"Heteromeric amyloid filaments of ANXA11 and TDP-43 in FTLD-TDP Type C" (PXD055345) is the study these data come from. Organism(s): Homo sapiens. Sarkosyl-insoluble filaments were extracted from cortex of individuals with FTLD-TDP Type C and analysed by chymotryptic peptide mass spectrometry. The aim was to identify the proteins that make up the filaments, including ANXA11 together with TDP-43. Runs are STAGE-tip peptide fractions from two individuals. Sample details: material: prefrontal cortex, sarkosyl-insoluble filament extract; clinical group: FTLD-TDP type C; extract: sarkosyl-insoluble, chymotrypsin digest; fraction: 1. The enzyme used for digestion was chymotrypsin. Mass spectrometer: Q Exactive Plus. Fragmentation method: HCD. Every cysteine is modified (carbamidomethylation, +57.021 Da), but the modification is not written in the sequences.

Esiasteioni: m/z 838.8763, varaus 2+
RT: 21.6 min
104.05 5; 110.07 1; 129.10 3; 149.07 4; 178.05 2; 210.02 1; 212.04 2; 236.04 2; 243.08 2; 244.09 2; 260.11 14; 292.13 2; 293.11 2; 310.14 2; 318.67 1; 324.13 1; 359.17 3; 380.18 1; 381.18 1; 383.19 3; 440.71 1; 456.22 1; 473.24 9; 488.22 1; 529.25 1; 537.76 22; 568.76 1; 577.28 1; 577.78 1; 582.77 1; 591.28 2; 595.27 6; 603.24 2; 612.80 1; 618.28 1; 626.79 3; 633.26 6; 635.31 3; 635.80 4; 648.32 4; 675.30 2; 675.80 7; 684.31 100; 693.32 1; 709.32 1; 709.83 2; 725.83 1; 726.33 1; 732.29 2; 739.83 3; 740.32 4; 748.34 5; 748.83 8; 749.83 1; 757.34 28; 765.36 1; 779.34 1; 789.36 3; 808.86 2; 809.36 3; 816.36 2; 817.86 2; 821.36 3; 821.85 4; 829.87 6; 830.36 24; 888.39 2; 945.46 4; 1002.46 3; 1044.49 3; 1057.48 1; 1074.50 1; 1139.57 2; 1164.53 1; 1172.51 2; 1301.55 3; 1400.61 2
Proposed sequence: MQVEDERRHADQY, 99%
Mods: none; Formula: C68H105N23O25S; Calculated monoisotopic mass: 1675.7373 Da; Mass error: +0.5 ppm; Matched intensity: 74%; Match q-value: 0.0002; Organism: Homo sapiens; Precursor neutral mass: 1675.738 Da
Fragment ions: 104.05: imm. M; 110.07: imm. H; 243.08: b2-NH3; 244.09: int(DQ); 260.11: b2; 292.13: y2-H2O; 293.11: y2-NH3; 310.14: y2; 324.13: int(HAD); 359.17: b3; 473.24: y7++; 488.22: b4; 529.25: y8-NH3++; 537.76: y8++; 582.77: b9-NH3++; 591.28: b9++; 595.27: y9++; 603.24: b5; 618.28: b10-NH3++; 626.79: b10++; 633.26: y5; 675.30: b11-H2O++; 675.80: b11-NH3++; 684.31: b11++; 709.32: y11++; 709.83: y11++ M+1; 732.29: b6; 739.83: b12-NH3++; 740.32: b12-NH3++ M+1; 748.34: b12++; 748.83: b12++ M+1; 789.36: y6; 829.87: prec-H2O++; 830.36: prec-NH3++; 888.39: b7; 945.46: y7; 1044.49: b8; 1057.48: y8-NH3; 1074.50: y8; 1164.53: b9-NH3; 1172.51: y9-NH3; 1301.55: y10-NH3; 1400.61: y11-NH3